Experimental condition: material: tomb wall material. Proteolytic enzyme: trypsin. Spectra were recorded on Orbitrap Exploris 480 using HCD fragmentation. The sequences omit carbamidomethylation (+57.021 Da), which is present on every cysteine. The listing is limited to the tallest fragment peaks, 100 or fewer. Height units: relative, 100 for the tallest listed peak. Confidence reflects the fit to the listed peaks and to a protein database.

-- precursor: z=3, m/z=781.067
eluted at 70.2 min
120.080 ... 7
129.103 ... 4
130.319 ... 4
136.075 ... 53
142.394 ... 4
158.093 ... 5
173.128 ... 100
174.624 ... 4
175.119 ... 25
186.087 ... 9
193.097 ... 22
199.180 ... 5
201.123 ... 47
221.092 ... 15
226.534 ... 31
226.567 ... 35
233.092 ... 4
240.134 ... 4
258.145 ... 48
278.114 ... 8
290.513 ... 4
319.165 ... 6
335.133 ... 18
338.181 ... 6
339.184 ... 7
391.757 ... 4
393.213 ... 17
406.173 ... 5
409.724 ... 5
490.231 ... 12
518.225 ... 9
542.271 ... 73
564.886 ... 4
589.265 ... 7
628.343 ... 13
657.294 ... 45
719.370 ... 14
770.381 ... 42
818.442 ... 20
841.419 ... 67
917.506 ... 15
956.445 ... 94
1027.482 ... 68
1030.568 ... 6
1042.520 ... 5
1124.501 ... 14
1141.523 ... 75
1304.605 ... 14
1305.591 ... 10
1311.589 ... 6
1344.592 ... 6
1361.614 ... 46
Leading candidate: unidentified
Neutral mass: 2340.179 Da